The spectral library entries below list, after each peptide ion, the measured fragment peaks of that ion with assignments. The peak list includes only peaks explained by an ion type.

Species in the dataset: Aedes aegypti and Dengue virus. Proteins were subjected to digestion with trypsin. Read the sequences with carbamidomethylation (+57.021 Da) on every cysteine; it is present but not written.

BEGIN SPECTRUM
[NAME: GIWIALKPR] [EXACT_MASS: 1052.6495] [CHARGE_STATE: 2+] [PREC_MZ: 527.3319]
mass	Relative	annotation
84.08	15	imm(K-NH3)
86.10	56	imm(L/I)
143.12	38	a2
157.13	6	IA-CO internal
159.09	100	imm(W)
171.11	10	b2
175.12	12	y1
185.13	8	IA internal
255.15	11	y2-NH3
272.17	42	y2
292.70	5	y5(2+)
300.17	7	IW internal
349.24	7	y6(2+)
357.19	21	b3
371.21	4	WIA internal
400.27	12	y3
433.77	6	y7-NH3(2+)
442.28	10	y7(2+)
470.28	4	b4
513.35	24	y4
567.36	4	y5-NH3
584.39	87	y5
697.47	44	y6
883.55	21	y7
END SPECTRUM
Estimated confidence: 0.99

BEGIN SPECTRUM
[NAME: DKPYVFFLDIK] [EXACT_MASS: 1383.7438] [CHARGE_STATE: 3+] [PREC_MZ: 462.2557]
mass	Relative	annotation
120.08	100	imm(F)
129.10	18	y1-H2O
130.09	7	y1-NH3
136.08	5	imm(Y)
147.11	16	y1
201.12	5	LD-CO internal
226.12	2	b2-H2O
229.12	2	LD internal
233.13	8	PY-CO internal
233.16	5	FL-CO internal
242.19	2	y2-H2O
244.13	2	b2
247.14	1	VF internal
260.20	22	y2
261.12	12	PY internal
261.16	4	FL internal
267.15	9	FF-CO internal
295.14	7	FF internal
360.19	9	PYV internal
375.22	8	y3
376.18	15	FLD internal
476.25	2	a4
487.22	4	b4-NH3
488.31	13	y4
504.24	7	b4
523.25	5	FFLD internal
575.32	4	a5
586.29	4	b5-NH3
603.31	5	b5
635.37	15	y5
750.38	2	b6
782.44	7	y6
END SPECTRUM
Estimated confidence: 0.99

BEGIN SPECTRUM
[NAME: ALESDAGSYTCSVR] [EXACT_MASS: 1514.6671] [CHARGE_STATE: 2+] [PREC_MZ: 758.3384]
mass	Relative	annotation
133.04	5	imm(C(cam))
157.13	87	a2
175.12	17	y1
185.13	61	b2
243.13	7	LE internal
314.10	13	ESD-H2O internal
314.17	11	b3
332.11	9	ESD internal
361.22	6	y3
383.19	6	b4-H2O
498.22	5	b5-H2O
521.25	13	y4
569.26	6	b6-H2O
622.30	26	y5
785.36	31	y6
872.39	31	y7
911.40	7	y8-H2O
929.41	100	y8
1000.45	68	y9
1115.47	34	y10
1202.51	61	y11
1313.54	11	y12-H2O
1331.55	30	y12
END SPECTRUM
Estimated confidence: 0.99

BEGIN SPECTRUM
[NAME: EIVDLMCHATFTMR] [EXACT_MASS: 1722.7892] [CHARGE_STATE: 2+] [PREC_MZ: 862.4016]
mass	Relative	annotation
120.08	8	imm(F)
175.12	24	y1
201.12	7	DL-CO internal
215.10	21	VD internal
215.14	100	a2
225.12	15	b2-H2O
229.12	7	DL internal
243.13	59	b2
298.10	8	CH internal
306.16	8	y2
324.19	17	b3-H2O
328.19	21	IVD internal
407.21	15	y3
432.21	7	y7(2+)
439.22	31	b4-H2O
457.23	32	b4
512.23	11	y8(2+)
552.30	9	b5-H2O
554.27	15	y4
570.31	8	b5
577.75	10	y9(2+)
634.29	12	y10(2+)
655.32	43	y5
691.80	11	y11(2+)
726.36	55	y6
741.33	10	y12(2+)
853.40	8	precursor-H2O(2+)
1023.45	85	y8
1154.48	69	y9
1267.57	24	y10
1382.60	44	y11
1481.66	21	y12
END SPECTRUM
Estimated confidence: 0.99

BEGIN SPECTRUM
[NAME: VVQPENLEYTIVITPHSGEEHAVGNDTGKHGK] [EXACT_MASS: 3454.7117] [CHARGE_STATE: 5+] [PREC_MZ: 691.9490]
mass	Relative	annotation
237.12	11	YT-CO internal
247.11	12	YT-H2O internal
265.12	16	YT internal
314.21	24	TIV internal
327.20	43	b3
341.15	33	PEN internal
341.19	37	y3
357.17	7	ENL internal
454.23	17	VQPE internal
583.27	24	PENLE internal
587.27	28	y17(3+)
619.62	46	y18(3+)
627.36	23	y6
653.30	17	y19(3+)
667.34	21	b6
724.02	26	y21(3+)
746.33	11	PENLEY internal
761.72	7	y22(3+)
768.36	9	y15(2+)
780.42	21	b7
811.88	24	y16(2+)
880.41	27	y17(2+)
892.44	8	b8-NH3
909.47	24	b8
913.45	53	y9
919.93	11	y18-H2O(2+)
920.42	16	y18-NH3(2+)
928.93	100	y18(2+)
970.44	10	y19-H2O(2+)
979.45	36	y19(2+)
1012.51	32	y10
1036.00	41	y20(2+)
1083.55	16	y11
1085.53	33	y21(2+)
1155.57	12	b10-H2O
1220.61	9	y12
END SPECTRUM
Estimated confidence: 0.99

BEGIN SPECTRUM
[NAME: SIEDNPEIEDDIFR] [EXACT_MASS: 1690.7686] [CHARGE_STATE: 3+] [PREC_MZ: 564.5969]
mass	Relative	annotation
120.08	16	imm(F)
158.09	5	y1-NH3
173.13	100	a2
175.12	25	y1
199.11	17	PE-CO internal
201.12	29	b2
215.14	7	IE-CO internal
227.07	10	ED-H2O internal
227.10	35	PE internal
243.13	9	IE internal
245.08	7	ED internal
305.16	14	y2-NH3
322.19	23	y2
330.16	7	b3
340.19	5	PEI internal
341.11	14	EDN-H2O internal
342.09	6	EDD-H2O internal
359.12	11	EDN internal
360.10	4	EDD internal
435.27	40	y3
445.19	8	b4
456.17	5	EDNP internal
473.19	6	IEDD internal
541.23	7	b5-H2O
542.21	7	b5-NH3
550.30	37	y4
558.27	4	y9-H2O(2+)
559.23	22	b5
639.26	5	b6-NH3
656.29	6	b6
665.32	50	y5
776.36	16	y6-H2O
794.37	82	y6
907.45	67	y7
1018.48	9	y8-H2O
1036.49	9	y8
1133.54	13	y9
END SPECTRUM
Estimated confidence: 0.99